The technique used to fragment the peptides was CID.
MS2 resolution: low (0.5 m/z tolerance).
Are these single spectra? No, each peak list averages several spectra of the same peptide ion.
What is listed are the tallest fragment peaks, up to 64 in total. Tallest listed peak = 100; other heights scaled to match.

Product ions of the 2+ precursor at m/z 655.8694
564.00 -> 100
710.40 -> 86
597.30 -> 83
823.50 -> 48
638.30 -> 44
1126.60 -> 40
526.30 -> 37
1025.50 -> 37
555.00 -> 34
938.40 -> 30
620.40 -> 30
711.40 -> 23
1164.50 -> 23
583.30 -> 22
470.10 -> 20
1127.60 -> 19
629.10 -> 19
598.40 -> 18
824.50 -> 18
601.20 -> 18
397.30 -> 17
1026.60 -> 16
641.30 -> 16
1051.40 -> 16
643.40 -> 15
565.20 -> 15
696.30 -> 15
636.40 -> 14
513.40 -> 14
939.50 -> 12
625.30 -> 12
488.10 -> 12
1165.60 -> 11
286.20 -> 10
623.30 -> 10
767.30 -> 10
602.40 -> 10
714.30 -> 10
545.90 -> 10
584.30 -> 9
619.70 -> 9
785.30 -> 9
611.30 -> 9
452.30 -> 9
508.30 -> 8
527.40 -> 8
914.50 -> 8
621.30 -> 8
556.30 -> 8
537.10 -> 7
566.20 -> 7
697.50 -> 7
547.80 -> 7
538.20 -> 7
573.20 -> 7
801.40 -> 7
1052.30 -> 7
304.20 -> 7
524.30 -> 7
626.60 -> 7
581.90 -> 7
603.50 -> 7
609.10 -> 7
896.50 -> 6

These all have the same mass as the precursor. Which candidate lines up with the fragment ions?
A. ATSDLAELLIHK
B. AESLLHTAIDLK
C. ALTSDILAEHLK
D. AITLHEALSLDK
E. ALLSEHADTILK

Choice C, ALTSDILAEHLK. b and y ion matches: 11 for A, 8 for B, 21 for C, 8 for D and 9 for E.

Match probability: 99%
Ion assignments: b3 (286.20) | y3 (397.30) | b5 (488.10) | y4-H2O (508.30) | y9++ (513.40) | y4 (526.30) | y4 isotope (527.40) | y10++ (564.00) | a6 (573.20) | b6-H2O (583.30) | b6-H2O isotope (584.30) | y5 (597.30) | y5 isotope (598.40) | b6 (601.20) | y11++ (620.40) | b7-H2O (696.30) | y6 (710.40) | y6 isotope (711.40) | b7 (714.30) | b8-H2O (767.30) | b8 (785.30) | y7 (823.50) | y7 isotope (824.50) | b9-H2O (896.50) | b9 (914.50) | y8 (938.40) | y8 isotope (939.50) | y9 (1025.50) | y9 isotope (1026.60) | b10 (1051.40) | b10 isotope (1052.30) | y10 (1126.60) | y10 isotope (1127.60) | b11 (1164.50) | b11 isotope (1165.60)